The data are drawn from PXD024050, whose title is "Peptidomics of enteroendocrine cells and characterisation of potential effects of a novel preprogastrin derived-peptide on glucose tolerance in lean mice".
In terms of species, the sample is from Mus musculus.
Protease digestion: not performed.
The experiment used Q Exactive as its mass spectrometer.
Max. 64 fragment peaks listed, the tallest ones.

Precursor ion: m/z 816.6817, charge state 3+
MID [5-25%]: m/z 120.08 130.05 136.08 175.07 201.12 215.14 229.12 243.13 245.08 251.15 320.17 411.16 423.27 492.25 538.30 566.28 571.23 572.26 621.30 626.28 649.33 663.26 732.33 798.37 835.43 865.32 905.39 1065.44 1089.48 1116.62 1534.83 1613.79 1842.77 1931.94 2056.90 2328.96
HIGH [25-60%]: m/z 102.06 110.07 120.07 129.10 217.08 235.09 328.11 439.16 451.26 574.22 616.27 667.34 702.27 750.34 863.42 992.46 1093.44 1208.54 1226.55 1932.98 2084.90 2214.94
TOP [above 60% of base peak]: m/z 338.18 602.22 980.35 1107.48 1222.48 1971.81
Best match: DSDDRFEDLEPGTVHEEIEDT [highly likely, 90%]
Molecular formula: C101H150N26O45 | Monoisotopic mass: 2447.0248 Da | Share of listed intensity explained: 53% | Protein match: Aspartyl/asparaginyl beta-hydroxylase (Asph, Q8BSY0) | Location: 196-216 | Taxon: Mus musculus | Observed mass: 2447.023 Da | Residues whose order the peaks leave open: D1-E7, P11-E16
Fragment ions:
y1-H2O	102.06
imm(H)	110.07
y1	120.07
imm(F)	120.08
a2	175.07
TV internal	201.12
LE-CO internal	215.14
y2-H2O	217.08
DL internal	229.12
y2	235.09
LE internal	243.13
ED internal	245.08
TVH-H2O internal	320.17
TVH internal	338.18
PGTVH internal	492.25
PGTVHE internal	621.30
b7	865.32
b8	980.35
a9	1065.44
b9	1093.44
b19^2+	1107.48
y11-H2O	1208.54
b10	1222.48
y11	1226.55
b16	1842.77
b17	1971.81
a18	2056.90
b18	2084.90
b20	2328.96